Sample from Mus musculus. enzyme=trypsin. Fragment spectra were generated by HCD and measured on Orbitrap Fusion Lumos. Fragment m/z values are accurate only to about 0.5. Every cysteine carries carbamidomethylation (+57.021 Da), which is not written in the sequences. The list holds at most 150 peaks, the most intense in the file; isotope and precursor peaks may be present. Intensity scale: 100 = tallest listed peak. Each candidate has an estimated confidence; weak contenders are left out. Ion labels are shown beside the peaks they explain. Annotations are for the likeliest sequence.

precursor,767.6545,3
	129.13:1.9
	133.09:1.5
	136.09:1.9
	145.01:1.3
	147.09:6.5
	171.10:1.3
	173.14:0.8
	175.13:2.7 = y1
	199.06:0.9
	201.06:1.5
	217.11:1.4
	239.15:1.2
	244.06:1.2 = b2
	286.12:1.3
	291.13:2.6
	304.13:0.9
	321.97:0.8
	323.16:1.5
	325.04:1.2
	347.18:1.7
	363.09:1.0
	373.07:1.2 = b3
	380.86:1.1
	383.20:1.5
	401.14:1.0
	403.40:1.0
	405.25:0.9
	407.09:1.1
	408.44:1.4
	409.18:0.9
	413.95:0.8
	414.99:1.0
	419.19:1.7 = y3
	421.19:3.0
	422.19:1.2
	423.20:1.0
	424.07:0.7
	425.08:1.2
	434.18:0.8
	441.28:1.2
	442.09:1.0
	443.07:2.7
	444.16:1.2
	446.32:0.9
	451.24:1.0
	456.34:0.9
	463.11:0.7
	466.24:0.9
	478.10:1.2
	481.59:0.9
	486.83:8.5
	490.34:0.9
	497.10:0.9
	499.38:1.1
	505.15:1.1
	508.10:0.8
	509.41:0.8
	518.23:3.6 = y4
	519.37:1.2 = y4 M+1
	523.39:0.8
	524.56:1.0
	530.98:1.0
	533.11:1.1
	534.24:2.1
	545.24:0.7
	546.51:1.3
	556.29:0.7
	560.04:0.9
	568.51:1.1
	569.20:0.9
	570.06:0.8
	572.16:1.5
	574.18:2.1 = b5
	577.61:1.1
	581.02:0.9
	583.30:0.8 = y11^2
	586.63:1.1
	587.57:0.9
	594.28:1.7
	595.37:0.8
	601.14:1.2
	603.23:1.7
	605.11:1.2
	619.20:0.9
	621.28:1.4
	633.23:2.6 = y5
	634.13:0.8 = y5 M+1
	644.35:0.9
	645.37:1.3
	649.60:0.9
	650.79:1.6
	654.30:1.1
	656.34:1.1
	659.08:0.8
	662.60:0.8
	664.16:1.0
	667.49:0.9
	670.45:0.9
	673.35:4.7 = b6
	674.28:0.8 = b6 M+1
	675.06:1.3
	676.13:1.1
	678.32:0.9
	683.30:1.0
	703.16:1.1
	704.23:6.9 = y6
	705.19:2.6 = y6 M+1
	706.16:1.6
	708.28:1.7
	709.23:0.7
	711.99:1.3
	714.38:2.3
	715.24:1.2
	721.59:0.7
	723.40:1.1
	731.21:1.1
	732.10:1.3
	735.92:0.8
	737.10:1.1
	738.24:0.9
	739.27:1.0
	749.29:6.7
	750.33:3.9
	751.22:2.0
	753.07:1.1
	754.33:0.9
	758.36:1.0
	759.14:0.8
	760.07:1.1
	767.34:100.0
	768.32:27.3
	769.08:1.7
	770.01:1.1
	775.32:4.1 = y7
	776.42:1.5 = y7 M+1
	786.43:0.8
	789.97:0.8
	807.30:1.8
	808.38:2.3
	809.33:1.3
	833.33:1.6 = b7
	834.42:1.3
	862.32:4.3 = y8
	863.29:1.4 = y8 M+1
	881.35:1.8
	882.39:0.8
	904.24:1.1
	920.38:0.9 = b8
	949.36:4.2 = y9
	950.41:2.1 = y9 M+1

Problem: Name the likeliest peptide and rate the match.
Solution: {"SRENSVCSDTSESSAADVEDR": "firm, 99%"}

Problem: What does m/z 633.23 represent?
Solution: The peak at m/z 633.23 comes from y5, that is, the last 5 residues (DVEDR), charge 1+.

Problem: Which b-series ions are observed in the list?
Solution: b2, b3, b5, b6, b7 and b8.

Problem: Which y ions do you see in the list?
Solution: y1, y3, y4, y5, y6, y7, y8, y9 and y11.

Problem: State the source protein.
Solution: Unconventional prefoldin RPB5 interactor (Uri1, Q3TLD5), residues 411 to 431.